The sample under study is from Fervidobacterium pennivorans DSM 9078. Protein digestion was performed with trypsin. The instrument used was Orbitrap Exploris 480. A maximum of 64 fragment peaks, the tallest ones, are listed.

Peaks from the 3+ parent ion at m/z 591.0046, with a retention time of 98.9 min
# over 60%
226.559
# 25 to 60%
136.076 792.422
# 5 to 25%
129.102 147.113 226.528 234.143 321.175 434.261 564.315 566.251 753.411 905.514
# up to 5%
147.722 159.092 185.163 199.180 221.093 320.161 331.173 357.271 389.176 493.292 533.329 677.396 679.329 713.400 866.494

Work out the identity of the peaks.
147.113 (y1), 234.143 (y2), 321.175 (y3), 434.261 (y4), 533.329 (y5), 753.411 (y7), 866.494 (y8), 564.315 (b5), 677.396 (b6), 792.422 (b7), 905.514 (b8), 129.102 (y1-H2O), 199.180 (a2), 221.093 (int. YG), 320.161 (int. YGV), 136.076 (imm. Y)

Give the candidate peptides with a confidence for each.
LIHEALDLLYGVISSK
Match probability: 0.99
Runners-up: none